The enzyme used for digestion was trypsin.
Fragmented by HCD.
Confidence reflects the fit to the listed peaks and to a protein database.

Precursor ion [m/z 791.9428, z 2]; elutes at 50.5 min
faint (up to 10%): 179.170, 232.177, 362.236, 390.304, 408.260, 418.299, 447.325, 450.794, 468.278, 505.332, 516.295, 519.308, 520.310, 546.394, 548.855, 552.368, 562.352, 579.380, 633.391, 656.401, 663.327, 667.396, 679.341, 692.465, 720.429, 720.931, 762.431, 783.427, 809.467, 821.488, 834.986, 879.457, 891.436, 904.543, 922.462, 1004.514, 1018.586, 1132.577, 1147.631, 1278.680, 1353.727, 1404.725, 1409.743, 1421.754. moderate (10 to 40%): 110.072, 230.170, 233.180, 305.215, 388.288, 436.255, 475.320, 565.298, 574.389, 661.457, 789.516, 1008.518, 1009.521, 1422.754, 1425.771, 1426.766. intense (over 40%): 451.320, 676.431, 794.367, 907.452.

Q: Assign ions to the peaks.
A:
- tag ion, 305.215
- a1, 408.260
- b1, 436.255
- y1, 451.320
- y2-NH3, 562.352
- b2, 565.298
- y2, 579.380
- y3, 676.431
- b3, 679.341
- parent-NH3^2+, 783.427
- y4, 789.516
- b4, 794.367
- a5, 879.457
- y5, 904.543
- b5, 907.452
- b6, 1004.514
- y6, 1018.586
- y7, 1147.631

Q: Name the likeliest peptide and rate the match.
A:
1) [+304.2071]-MENDLPQK[+304.2071] (firm)
Another precursor seems to contribute: [+304.2071]-LSQEC[+57.0215]PIK[+304.2071], 2+, precursor 791.96. Ions: b2 505.332, b3 633.391, y3 661.457, b4 762.431, y4 821.488, b5 922.462